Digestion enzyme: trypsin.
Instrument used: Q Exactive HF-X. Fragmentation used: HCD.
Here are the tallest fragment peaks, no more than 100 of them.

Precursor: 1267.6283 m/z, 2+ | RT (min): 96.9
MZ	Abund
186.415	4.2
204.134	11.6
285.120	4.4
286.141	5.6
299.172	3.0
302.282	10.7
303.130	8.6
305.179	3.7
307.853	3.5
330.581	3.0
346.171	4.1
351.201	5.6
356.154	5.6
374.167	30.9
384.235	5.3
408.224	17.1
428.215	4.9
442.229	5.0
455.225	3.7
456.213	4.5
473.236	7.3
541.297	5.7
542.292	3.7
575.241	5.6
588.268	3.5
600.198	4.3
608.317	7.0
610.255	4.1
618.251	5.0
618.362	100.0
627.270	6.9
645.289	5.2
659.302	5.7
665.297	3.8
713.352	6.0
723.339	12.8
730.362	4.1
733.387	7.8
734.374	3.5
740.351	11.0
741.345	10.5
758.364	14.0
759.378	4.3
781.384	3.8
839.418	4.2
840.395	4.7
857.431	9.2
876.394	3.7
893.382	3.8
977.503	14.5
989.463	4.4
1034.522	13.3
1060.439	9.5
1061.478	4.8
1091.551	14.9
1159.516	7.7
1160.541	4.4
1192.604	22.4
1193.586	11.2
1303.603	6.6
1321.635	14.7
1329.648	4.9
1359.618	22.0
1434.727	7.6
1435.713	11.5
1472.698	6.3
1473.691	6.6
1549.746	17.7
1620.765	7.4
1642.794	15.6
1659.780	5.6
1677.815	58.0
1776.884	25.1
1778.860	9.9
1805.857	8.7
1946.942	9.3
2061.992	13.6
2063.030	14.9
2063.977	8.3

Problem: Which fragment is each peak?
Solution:
- 204.134: y(2)
- 285.120: b(3)-18
- 286.141: internal AVD
- 303.130: b(3)
- 346.171: a(4)
- 351.201: y(3)
- 356.154: b(4)-18
- 374.167: b(4)
- 408.224: y(4)
- 455.225: b(5)-18
- 456.213: b(5)-17
- 473.236: b(5)
- 588.268: b(6)
- 618.362: y(6)
- 627.270: b(7)-18
- 645.289: b(7)
- 733.387: y(7)
- 740.351: b(8)-18
- 741.345: b(8)-17
- 758.364: b(8)
- 839.418: y(17)^2
- 840.395: b(9)-17
- 857.431: b(9)
- 977.503: y(9)
- 1034.522: y(10)
- 1091.551: y(11)
- 1192.604: y(12)
- 1321.635: y(13)
- 1434.727: y(14)
- 1549.746: y(15)
- 1620.765: y(16)
- 1659.780: y(17)-18
- 1677.815: y(17)
- 1776.884: y(18)
- 2061.992: y(21)

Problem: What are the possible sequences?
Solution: STNAVDGLVGADIETGGPFDPLGFGK - 99%

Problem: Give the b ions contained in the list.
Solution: b3, b4, b5, b6, b7, b8 and b9.

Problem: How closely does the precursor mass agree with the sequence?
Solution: m/z (calc) = 1267.6241; error = +3.3 ppm.

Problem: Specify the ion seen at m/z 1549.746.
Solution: Identity of m/z 1549.746: y(15) - the last 15 residues (DIETGGPFDPLGFGK), charge 1+.